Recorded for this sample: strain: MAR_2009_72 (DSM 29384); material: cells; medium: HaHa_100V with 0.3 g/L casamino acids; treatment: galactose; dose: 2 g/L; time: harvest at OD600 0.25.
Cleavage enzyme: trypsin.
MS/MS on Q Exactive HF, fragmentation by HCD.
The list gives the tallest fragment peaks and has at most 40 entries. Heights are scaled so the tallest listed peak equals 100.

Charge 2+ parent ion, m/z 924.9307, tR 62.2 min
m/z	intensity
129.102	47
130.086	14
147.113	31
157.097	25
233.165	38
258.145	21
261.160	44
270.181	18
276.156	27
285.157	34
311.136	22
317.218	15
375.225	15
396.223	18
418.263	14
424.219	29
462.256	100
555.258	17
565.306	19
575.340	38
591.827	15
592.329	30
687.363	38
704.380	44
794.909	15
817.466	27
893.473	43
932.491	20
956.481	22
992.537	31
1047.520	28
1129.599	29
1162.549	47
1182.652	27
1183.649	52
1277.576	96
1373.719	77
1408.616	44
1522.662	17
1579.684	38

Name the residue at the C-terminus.
Lysine [K].

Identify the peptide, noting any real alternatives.
GVLGNMDDDDIEISVEK 99%

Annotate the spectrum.
147.11 y1
276.16 y2
375.23 y3
462.26 y4
575.34 y5
704.38 y6
817.47 y7
932.49 y8
1047.52 y9
1162.55 y10
1277.58 y11
1408.62 y12
1522.66 y13
1579.68 y14
157.10 b2
270.18 b3
130.09 y1-NH3
258.15 y2-H2O
424.22 b5-NH3
555.26 b6-NH3
129.10 a2
285.16 int(LGN)
Further peaks fit a co-eluting peptide: FLSQPFHVAEQFTGLK (2+), giving b2 261.16, y3 317.22, y4 418.26, y8 893.47, y9 992.54, y10 1129.60, y12 1373.72